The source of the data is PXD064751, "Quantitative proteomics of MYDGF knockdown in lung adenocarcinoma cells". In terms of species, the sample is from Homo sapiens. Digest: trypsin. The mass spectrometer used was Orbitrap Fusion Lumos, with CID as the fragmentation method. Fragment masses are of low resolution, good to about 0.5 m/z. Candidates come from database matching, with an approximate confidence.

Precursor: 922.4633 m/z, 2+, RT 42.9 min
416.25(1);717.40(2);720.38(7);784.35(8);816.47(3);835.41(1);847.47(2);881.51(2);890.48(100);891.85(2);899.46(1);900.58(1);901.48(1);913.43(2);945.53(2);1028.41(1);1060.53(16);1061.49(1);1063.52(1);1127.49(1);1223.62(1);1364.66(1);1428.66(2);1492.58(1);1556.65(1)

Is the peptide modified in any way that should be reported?
Yes, report a TMT 6/10/11-plex tag on the N-terminus and oxidation on M10.

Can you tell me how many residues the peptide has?
Residue count: 13.

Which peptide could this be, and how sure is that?
[+229.1629]-WSTLVEDYGM[+15.9949]ELR
Est. probability: 99%

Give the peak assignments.
1060.53 b7; 784.35 y6; 816.47 b5; 881.51 y7-H2O; 913.43 precursor-H2O 2+; 717.40 b4; 945.53 b6; 1061.49 b7 M+1; 416.25 b1

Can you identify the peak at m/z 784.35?
m/z 784.35 is identified as y6, representing the last 6 residues (YGMELR), charge 1+.